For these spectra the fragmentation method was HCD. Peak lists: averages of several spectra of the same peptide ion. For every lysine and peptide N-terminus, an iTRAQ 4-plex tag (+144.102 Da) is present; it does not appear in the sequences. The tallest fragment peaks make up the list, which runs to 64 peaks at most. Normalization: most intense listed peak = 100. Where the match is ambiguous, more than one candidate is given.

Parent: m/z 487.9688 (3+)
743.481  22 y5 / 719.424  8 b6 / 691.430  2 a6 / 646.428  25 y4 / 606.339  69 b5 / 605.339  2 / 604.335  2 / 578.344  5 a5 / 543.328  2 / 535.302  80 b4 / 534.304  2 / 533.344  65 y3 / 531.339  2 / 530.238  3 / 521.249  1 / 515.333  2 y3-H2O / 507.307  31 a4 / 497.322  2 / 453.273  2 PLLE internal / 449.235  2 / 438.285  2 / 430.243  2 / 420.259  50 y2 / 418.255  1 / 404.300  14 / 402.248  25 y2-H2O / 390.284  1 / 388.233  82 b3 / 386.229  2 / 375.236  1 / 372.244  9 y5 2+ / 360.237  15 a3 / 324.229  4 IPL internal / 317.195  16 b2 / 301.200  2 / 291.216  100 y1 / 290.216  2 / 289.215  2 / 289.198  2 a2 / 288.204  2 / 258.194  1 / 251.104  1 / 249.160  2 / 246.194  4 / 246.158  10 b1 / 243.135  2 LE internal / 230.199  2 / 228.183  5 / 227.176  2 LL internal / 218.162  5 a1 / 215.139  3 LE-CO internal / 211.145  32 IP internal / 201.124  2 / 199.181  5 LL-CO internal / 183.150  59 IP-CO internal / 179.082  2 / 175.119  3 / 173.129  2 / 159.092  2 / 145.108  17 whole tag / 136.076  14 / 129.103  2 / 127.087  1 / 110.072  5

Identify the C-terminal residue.
K = lysine.

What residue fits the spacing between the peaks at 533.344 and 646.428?
The step is 113.084; leucine or isoleucine (L/I) has residue mass 113.084 and matches it.

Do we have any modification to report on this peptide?
No, nothing to report.

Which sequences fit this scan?
TAAFAIPLLEK
Certainty: almost certain
Other possibilities: -